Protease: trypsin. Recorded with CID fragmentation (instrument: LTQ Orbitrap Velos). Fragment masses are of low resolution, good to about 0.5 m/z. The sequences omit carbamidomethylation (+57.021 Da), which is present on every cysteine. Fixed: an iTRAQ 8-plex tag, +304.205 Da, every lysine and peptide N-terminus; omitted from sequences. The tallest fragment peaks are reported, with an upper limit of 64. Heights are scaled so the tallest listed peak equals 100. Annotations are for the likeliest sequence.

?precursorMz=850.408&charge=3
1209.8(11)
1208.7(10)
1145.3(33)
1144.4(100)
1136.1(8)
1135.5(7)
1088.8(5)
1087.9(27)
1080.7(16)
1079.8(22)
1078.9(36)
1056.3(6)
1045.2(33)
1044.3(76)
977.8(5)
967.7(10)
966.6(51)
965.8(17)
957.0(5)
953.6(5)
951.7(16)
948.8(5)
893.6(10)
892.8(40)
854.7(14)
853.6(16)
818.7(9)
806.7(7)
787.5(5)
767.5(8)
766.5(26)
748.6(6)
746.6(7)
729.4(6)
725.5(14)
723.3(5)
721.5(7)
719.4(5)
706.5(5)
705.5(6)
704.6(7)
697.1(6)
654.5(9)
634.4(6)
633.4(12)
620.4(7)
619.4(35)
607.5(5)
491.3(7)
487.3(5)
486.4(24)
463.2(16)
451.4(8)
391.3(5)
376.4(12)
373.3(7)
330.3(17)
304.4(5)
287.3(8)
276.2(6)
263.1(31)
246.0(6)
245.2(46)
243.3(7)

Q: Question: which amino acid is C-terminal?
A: Aspartate [D].

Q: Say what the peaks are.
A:
263.1 y2 +ED
463.2 y4 +SL
619.4 y5 +R
766.5 y6 +F
951.7 y8 +NA
491.3 b2 +AD
654.5 b3 +Y
725.5 b4 +A
853.6 b5 +Q
966.6 b6 +L
892.8 b13(2+)
1044.3 b15(2+) +FR
1144.4 b17(2+) +SL
245.2 y2-18
748.6 y6-18
376.4 b1 or y3
1087.9 y18(2+) or b16(2+)
1208.7 b8 or b18(2+)
620.4 y5 isotope
767.5 y6 isotope
967.7 b6 isotope

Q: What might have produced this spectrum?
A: ADYAQLLEDM[Oxidation]QNAFRSLED
Probability: 0.99

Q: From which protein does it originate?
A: V-type proton ATPase catalytic subunit A (Atp6v1a, A0A1W2Q641, Rattus norvegicus), residues 645 to 663.